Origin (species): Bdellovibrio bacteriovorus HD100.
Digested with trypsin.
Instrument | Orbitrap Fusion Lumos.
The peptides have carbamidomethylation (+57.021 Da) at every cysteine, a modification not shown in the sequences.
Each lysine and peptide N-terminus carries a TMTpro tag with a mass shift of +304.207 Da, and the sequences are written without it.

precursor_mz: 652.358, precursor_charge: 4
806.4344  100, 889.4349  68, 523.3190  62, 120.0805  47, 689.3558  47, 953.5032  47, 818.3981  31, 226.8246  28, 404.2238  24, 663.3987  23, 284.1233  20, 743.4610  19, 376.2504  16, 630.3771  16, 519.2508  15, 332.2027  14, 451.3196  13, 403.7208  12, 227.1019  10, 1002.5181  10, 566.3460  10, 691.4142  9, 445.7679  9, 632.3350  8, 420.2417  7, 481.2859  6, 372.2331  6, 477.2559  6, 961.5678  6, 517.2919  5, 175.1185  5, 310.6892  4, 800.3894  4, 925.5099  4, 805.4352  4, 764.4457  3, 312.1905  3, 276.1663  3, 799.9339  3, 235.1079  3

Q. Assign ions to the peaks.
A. y1 +K 451.3196 | y2 +D 566.3460 | y3 +P 663.3987 | y3^2 332.2027 | y4 +T 764.4457 | b1 +D 420.2417 | b2 +P 517.2919 | b3 +I 630.3771 | b4 +I 743.4610 | b6 +FA 961.5678 | ITP internal 312.1905 | imm F 120.0805

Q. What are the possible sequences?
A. DPIIFAMANPEPEITPDK
Posterior probability: 99%
Probably mixed in: AFPADFIAEGLDQTR (3+), giving y1 175.1185 | y2 276.1663 | y3 404.2238 | y4 519.2508 | b2 523.3190 | y5 632.3350 | y6 689.3558 | b5 806.4344 | y7 818.3981 | y8 889.4349 | b6 953.5032 | y9 1002.5181